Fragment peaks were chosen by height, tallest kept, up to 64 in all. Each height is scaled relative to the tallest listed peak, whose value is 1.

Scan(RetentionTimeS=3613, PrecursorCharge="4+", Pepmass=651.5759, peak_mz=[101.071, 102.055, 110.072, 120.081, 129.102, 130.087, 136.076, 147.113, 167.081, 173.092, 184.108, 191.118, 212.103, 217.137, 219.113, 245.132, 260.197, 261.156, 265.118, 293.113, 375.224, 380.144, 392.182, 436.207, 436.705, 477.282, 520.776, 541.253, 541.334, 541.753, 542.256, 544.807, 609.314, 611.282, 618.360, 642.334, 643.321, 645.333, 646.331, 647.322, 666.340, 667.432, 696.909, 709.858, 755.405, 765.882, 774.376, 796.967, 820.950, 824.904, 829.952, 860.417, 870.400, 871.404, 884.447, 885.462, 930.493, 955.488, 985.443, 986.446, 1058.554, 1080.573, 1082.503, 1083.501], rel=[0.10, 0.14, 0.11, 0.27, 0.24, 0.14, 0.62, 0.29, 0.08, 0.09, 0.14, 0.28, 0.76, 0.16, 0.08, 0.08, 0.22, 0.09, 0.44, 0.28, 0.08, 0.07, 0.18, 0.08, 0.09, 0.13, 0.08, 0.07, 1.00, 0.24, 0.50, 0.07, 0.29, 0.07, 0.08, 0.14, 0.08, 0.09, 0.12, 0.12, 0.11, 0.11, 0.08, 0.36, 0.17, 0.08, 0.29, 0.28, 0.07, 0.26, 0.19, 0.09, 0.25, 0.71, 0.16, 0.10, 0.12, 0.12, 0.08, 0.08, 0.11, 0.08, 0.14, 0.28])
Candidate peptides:
1. LQRELDEATESNEAMGREVNALK (highly likely)
Calculated monoisotopic mass: 2602.2657 Da
Precursor mass error: +3.4 ppm
Bond coverage: 9 of 22
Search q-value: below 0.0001
From protein: Myosin-11 (Myh11, O08638)
Precursor neutral mass: 2602.274 Da
Stretches of unproven order: L1-D6, E13-A21
Identified fragments:
147.113  y(1)
260.197  y(2)
609.314  y(11)++
666.340  y(12)++
709.858  y(13)++
774.376  y(14)++
824.904  y(15)++
860.417  y(16)++
755.405  b(6)
884.447  b(7)
955.488  b(8)
129.102  y(1)-H2O
130.087  y(1)-NH3
191.118  b(3)-NH3++
647.322  p-NH3++++
101.071  Q immonium
102.055  E immonium

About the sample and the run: Source species: Mus musculus. Sample details: strain: C57BL/10J; extract: SDS lysate, MED FASP LysC and trypsin digest. Protease used: trypsin. Measured on Q Exactive HF (HCD).